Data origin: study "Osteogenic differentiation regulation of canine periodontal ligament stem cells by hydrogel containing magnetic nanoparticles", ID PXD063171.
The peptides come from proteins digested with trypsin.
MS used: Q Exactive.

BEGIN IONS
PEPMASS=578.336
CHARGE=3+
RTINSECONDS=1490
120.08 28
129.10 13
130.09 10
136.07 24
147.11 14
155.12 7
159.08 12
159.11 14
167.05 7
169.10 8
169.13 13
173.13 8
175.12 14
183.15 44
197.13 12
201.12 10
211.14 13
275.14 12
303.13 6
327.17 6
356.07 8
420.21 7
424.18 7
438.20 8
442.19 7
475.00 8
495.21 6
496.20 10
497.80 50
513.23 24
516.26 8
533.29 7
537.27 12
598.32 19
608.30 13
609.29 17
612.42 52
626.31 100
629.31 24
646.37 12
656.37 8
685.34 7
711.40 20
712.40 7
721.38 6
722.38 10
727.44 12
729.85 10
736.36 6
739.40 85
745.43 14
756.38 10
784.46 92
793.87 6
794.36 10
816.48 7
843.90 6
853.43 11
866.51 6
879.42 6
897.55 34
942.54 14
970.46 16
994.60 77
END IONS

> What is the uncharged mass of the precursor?
1731.986 Da = 3 × (m/z − 1.00728).

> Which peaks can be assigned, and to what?
147.11 -> y1, 612.42 -> y5, 727.44 -> y6, 784.46 -> y7, 897.55 -> y8, 994.60 -> y9, 497.80 -> y9^2, 155.12 -> b1, 327.17 -> b3, 442.19 -> b4, 513.23 -> b5, 626.31 -> b6, 739.40 -> b7, 129.10 -> y1-H2O, 130.09 -> y1-NH3, 424.18 -> b4-H2O, 495.21 -> b5-H2O, 496.20 -> b5-NH3, 608.30 -> b6-H2O, 609.29 -> b6-NH3, 721.38 -> b7-H2O, 598.32 -> a6, 711.40 -> a7, 169.13 -> int PV-CO, 183.15 -> int LP-CO, 197.13 -> int PV, 211.14 -> int LP

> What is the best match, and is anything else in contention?
#1 [+26.0157]-KGDDALLPIGDLRPVK 0.85

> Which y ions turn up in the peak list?
y1, y5, y6, y7, y8 and y9.

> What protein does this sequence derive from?
Intercellular adhesion molecule 1 (ICAM1, P33729), residues 429 to 444.

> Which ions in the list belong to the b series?
b1, b3, b4, b5, b6 and b7.

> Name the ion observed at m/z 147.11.
Peak m/z 147.11 -> y1: the last residue (K), charge 1+.